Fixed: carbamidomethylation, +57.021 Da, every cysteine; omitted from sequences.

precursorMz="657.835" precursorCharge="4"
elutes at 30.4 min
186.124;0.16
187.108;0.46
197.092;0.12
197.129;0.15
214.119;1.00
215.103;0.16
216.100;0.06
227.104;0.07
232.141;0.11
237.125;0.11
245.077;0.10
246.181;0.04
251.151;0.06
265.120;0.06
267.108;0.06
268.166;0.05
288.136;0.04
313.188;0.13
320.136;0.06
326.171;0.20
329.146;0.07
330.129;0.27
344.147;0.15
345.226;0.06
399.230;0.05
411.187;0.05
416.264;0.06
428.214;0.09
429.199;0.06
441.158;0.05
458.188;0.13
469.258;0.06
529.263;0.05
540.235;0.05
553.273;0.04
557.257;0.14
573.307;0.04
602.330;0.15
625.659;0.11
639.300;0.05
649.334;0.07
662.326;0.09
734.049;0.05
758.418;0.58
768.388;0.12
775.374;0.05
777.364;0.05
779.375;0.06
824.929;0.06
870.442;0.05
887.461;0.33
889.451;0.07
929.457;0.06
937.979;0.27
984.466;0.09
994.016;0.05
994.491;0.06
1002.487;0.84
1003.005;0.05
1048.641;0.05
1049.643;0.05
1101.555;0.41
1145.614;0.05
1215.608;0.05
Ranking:
- DVDVPVEPEINFEAADKEEQKVK [0.90]
Theoretical neutral mass: 2627.2966 Da
Backbone bonds with an ion: 9 of 22
Peak annotations: a2 = 187.108, b2-H2O = 197.092, b2 = 215.103, y2 = 246.181, int(PVE) = 326.171, b3 = 330.129, b4-H2O = 411.187, b4 = 429.199, y10(2+) = 573.307, y16(3+) = 625.659, y19(3+) = 734.049, y13(2+) = 768.388, y14(2+) = 824.929, y15(2+) = 889.451, y16-NH3(2+) = 929.457, y16(2+) = 937.979, y10 = 1145.614
Apparently also in the isolation window: VNVDEVGGEALGR (2+), giving b2 = 214.119, y2 = 232.141, b3 = 313.188, y3 = 345.226, y4 = 416.264, b4 = 428.214, b5 = 557.257, y6 = 602.330, y8 = 758.418, y9 = 887.461, y10 = 1002.487, y11 = 1101.555

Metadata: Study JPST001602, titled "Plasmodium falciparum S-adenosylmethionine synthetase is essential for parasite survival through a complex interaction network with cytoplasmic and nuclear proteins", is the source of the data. The sample: organism: Plasmodium falciparum; strain: NF54; extract: streptavidin pull-down of biotinylated proteins; method: nanoLC-MS/MS Orbitrap Exploris 480 DDA positive mode. Digestion was done with trypsin. Acquired with HCD fragmentation.